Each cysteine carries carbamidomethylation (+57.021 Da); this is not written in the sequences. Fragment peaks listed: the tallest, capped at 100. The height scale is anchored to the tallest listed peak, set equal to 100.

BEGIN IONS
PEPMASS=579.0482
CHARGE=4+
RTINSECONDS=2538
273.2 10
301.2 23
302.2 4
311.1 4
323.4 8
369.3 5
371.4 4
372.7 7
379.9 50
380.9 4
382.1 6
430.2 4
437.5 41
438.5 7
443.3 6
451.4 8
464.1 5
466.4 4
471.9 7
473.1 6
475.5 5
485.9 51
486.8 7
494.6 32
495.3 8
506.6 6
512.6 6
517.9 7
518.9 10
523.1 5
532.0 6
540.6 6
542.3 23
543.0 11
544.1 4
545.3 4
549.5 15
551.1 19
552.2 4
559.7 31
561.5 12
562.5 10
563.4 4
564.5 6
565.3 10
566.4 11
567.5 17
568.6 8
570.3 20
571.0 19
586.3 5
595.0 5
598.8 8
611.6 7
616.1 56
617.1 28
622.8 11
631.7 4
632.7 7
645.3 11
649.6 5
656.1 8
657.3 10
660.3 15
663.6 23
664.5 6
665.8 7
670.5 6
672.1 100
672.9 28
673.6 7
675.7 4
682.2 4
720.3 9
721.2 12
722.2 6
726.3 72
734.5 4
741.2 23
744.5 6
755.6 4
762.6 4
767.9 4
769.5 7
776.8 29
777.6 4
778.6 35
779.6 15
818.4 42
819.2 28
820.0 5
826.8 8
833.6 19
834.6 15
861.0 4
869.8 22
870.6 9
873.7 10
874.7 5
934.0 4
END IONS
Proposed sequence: HYFQSVAHILEN[Deamidated]DLNSLRR (prob. 0.70) or HYFQSVAHILENDLN[Deamidated]SLRR (prob. 0.25)
Protein match: Uncharacterized protein (Tb08.28L1.130, Q57YZ6) | Location: 333-351 | Measured neutral mass: 2312.164 Da
Ion assignments (first sequence): a2 at 273.2, b2 at 301.2, y6^2 at 379.9, y7^2 at 437.5, b8^2 at 485.9, y12^3 at 494.6, b9^2 at 542.3, y9^2 at 559.7, b10^2 at 598.8, y10^2 at 616.1, y5 or b5-H2O at 645.3, y17^3 at 672.1, b12^2 at 721.2, y18^3 at 726.3, y12^2 at 741.2, b6 at 762.6, y13^2 at 776.8, b13^2 at 778.6, b7 at 833.6, y15^2 at 869.8, y7 at 873.7, y7 isotope at 874.7

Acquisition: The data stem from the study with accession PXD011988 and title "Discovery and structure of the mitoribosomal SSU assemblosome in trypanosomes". Sample organism: Trypanosoma brucei brucei TREU927. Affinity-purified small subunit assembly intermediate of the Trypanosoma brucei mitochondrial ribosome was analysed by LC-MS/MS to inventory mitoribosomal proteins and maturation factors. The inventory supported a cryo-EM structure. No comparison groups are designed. Sample details: strain: TREU927; material: affinity-purified mitoribosomal small subunit assembly intermediate. The protease used was trypsin. Mass spectrometer: LTQ Orbitrap Elite. Fragment tolerance: 0.5 m/z.